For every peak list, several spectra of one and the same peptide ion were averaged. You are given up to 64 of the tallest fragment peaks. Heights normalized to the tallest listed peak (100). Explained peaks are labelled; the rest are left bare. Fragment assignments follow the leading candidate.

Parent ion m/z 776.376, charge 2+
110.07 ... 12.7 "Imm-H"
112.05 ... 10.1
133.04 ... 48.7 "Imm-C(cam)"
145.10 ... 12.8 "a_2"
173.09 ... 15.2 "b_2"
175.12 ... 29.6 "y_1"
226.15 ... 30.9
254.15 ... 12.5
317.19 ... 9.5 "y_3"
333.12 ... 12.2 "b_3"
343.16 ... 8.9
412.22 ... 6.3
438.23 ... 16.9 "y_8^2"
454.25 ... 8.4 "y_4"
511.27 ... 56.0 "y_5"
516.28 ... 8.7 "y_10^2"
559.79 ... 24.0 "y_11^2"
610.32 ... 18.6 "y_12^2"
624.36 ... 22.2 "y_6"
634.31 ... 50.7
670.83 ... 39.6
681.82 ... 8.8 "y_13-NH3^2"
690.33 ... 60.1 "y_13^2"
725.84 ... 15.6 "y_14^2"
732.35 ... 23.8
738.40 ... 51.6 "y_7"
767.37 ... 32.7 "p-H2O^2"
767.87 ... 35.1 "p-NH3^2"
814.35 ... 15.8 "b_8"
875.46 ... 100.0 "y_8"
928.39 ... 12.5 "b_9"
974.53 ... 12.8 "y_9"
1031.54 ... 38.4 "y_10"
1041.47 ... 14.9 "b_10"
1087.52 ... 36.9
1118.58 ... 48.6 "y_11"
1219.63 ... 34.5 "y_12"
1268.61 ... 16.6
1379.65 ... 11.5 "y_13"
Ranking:
- TAC(+57.02)TSGVHNIGHAAR (confidence 0.99)
Mods: carbamidomethylation on C3
Molecular formula: C62H102N24O21S
Calculated mass: 1550.7372 Da
Explained intensity: 77%
Cleavages seen: 13 of 14
Residues the ladder does not order: none

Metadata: Source species: Escherichia coli. Peptides were fragmented with HCD.